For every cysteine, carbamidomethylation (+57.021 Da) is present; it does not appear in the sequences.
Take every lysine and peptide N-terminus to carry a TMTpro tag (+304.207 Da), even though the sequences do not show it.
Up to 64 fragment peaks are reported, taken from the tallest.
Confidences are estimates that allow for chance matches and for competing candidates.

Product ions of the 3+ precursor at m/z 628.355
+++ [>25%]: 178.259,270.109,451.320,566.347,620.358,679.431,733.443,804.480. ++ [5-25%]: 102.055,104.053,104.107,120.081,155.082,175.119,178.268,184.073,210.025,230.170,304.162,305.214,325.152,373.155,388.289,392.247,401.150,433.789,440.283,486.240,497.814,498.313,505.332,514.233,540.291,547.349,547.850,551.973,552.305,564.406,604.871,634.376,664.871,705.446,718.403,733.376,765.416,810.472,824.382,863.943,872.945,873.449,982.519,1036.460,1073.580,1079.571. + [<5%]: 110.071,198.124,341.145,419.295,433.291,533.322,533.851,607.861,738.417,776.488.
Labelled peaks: y1 +K 451.320; y2 +D 566.347; y3 +L 679.431; y4 +M 810.472; y6 +GD 982.519; y7 +P 1079.571; y7^2 540.291; b1 +S 392.247; b2 +L 505.332; b3 +D 620.358; b4 +I 733.443; b5 +A 804.480; b8 +PGD 1073.580; a4 705.446; a5 776.488; int PG 155.082; int PGD 270.109; int APGD 341.145; int PGDM 401.150; int PGDML 514.233; immonium M 104.053; tag ion 305.214
ID: SLDIAPGDMLDK
P(correct): 0.99
Competing matches: -
Calculated mass: 1882.0367 Da | Matched intensity: 65% | Cleavages seen: 10 of 11 | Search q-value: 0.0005 | Observed mass: 1882.043 Da | Residues whose order the peaks leave open: G7-D8

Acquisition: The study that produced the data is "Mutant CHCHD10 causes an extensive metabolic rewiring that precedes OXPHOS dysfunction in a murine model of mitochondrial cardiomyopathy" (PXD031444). Taxon: Mus musculus. Recorded for this sample: material: heart. Digestion: trypsin. For these measurements the instrument was Orbitrap Fusion Lumos and fragmentation was done by HCD.